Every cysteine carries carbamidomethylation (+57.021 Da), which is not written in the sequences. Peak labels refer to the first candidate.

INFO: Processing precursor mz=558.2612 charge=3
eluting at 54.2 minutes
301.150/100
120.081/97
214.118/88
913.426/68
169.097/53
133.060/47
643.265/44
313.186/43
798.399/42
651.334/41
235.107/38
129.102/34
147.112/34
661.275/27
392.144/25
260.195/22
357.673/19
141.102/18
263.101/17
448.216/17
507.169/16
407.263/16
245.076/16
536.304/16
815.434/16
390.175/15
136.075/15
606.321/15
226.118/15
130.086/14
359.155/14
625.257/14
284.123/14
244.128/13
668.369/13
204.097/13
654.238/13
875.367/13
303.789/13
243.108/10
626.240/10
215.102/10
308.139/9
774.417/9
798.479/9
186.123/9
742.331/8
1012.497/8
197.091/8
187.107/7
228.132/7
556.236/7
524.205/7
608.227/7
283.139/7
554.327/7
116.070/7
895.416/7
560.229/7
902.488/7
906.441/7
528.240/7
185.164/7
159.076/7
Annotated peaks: [(120.081, "imm(F)"), (129.102, "y_1-18"), (130.086, "y_1-17"), (147.112, "y_1"), (159.076, "internal GT"), (187.107, "internal VD-28"), (215.102, "internal VD"), (226.118, "b_2-18"), (235.107, "internal DF-28"), (244.128, "b_2"), (245.076, "internal DE"), (260.195, "y_2"), (263.101, "internal DF"), (301.150, "internal KDG"), (359.155, "b_3"), (392.144, "internal FDE"), (407.263, "y_3"), (448.216, "y_7-18^2"), (507.169, "internal DFDE"), (536.304, "y_4"), (560.229, "b_6"), (643.265, "b_7-18"), (651.334, "y_5"), (661.275, "b_7"), (742.331, "b_8-18"), (798.399, "y_6"), (875.367, "b_9"), (895.416, "y_7-18"), (913.426, "y_7"), (1012.497, "y_8")]
Candidates:
1) DKDGSGTVDFDEFIK [99%]
Formula: C73H109N17O28
Intensity explained: 59%
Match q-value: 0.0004
Specificity: one end was not made by the enzyme
Order not fixed by the main ion series: D1-K2, G4-G6

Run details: Taxon: Actinia fragacea. Conditions of this sample: extract: SDT buffer protein extract, trypsin digest. Cleaved with trypsin. Tandem mass spectra were obtained on Q Exactive HF by means of HCD fragmentation.